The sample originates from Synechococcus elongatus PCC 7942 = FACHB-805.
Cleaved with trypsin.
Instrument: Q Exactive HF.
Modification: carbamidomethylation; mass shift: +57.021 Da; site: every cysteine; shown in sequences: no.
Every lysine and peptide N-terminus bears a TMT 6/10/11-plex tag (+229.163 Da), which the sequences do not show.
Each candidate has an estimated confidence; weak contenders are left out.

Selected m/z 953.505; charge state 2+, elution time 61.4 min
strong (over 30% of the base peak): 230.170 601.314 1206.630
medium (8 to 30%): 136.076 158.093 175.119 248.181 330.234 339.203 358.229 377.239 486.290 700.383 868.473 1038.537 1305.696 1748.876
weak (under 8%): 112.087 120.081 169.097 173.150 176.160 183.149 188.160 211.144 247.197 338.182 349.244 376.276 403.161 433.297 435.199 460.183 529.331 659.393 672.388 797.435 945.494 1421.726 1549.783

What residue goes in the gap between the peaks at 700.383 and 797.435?
The match is proline (P): gap 97.052, residue mass 97.053.

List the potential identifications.
QQDVPAPLQFTNYR
Reliability: almost certain

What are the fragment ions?
175.119 (y1 +R); 338.182 (y2 +Y); 1038.537 (y8); 1206.630 (y10 +PA); 1305.696 (y11 +V); 358.229 (b1 +Q); 486.290 (b2 +Q); 601.314 (b3 +D); 700.383 (b4 +V); 797.435 (b5 +P); 868.473 (b6 +A); 158.093 (y1-NH3); 435.199 (y3-NH3); 330.234 (a1); 672.388 (a4); 169.097 (int(PA)); 183.149 (int(PL-CO)); 211.144 (int(PL)); 339.203 (int(PLQ)); 112.087 (immonium R-NH3); 120.081 (immonium F); 136.076 (immonium Y); 230.170 (intact tag)

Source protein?
Nucleotide-binding protein Synpcc7942_0865 (Synpcc7942_0865, Q31PX4), residues 150 to 163.

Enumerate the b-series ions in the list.
b1, b2, b3, b4, b5 and b6.